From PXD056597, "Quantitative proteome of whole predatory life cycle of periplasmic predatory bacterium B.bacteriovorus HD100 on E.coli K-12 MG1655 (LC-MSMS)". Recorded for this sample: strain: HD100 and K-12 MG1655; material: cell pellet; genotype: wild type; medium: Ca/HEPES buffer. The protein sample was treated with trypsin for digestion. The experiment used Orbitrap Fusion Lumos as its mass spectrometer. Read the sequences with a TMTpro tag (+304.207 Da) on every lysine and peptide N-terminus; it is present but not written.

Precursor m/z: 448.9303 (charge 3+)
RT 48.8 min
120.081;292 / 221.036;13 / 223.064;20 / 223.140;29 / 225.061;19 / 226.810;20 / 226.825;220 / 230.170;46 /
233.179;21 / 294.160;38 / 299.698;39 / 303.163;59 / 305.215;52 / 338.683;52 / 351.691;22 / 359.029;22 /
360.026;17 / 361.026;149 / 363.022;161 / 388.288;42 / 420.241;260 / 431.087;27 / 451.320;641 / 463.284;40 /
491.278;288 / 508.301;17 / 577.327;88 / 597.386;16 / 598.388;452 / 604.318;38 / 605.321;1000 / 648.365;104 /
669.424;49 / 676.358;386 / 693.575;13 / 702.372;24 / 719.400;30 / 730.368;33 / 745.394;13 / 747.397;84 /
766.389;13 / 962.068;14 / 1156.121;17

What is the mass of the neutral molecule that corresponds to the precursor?
With 1.00728 as the proton mass, (m/z − 1.00728) × 3 = 1343.769 Da.

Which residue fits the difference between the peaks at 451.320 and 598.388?
The interval measures 147.068 and matches phenylalanine (F), residue mass 147.068.

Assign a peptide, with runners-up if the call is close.
DANAAFK (prob. 0.99)

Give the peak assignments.
| m/z | ion |
|---|---|
| 120.081 | immonium F |
| 299.698 | y2^2 |
| 305.215 | whole tag |
| 420.241 | b1 |
| 451.320 | y1 |
| 491.278 | b2 |
| 577.327 | a3 |
| 598.388 | y2 |
| 605.321 | b3 |
| 648.365 | a4 |
| 669.424 | y3 |
| 676.358 | b4 |
| 719.400 | a5 |
| 730.368 | b5-17 |
| 747.397 | b5 |

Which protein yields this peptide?
Peptidase, M16 family (Bd1078, Q6MNZ4), residues 434 to 440.

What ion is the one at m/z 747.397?
Assignment for m/z 747.397: b5, i.e. the first 5 residues (DANAA), charge 1+.

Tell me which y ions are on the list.
y1, y2 and y3.